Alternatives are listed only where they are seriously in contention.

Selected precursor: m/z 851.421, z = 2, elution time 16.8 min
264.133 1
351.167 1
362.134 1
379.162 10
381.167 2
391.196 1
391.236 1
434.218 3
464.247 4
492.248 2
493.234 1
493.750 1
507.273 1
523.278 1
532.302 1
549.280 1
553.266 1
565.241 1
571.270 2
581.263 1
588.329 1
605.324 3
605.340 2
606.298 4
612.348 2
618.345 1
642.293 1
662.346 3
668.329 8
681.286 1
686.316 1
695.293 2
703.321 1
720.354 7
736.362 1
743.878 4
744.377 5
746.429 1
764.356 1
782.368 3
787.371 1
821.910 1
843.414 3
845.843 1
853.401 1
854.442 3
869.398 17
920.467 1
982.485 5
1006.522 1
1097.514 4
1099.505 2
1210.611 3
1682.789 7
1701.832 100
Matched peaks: 1701.832 (precursor) | 869.398 (y(7)) | 379.162 (b(3)) | 668.329 (y(5)) | 720.354 (b(6)) | 982.485 (y(8)) | 744.377 (y(12)^2 M+1) | 743.878 (y(12)^2) | 464.247 (a(4)) | 1097.514 (y(9)) | 605.324 (b(5)) | 662.346 (y(11)^2) | 1210.611 (y(10)) | 434.218 (y(3)) | 782.368 (y(6)) | 571.270 (y(4)) | 492.248 (b(4)) | 351.167 (a(3)) | 703.321 (b(6)-NH3) | 553.266 (y(4)-H2O) | 362.134 (b(3)-NH3) | 764.356 (b(13)^2) | 920.467 (b(8))
Shortlist:
  SQYLLDLSNPHVC(+57.02)R (0.99)
Mods: carbamidomethylation on C13
Elemental formula: C73H116N22O23S
Backbone bonds with an ion: 11 of 13
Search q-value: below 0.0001
Neutral mass: 1700.827 Da
Order not shown by the fragments: S1-Q2, V12-C13

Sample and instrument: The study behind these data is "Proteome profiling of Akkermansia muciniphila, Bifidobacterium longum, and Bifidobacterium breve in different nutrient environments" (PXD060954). Organism: Akkermansia muciniphila ATCC BAA-835. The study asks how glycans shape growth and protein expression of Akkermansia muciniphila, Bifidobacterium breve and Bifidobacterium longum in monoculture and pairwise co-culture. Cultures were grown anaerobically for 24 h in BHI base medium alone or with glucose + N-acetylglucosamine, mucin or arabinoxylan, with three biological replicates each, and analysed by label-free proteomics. Sample details: strain: ATCC BAA-835; treatment: monoculture; medium: BHI base medium; material: cell pellet; time: 24 h. Digestion of the proteins employed trypsin. Acquisition was done on timsTOF Pro.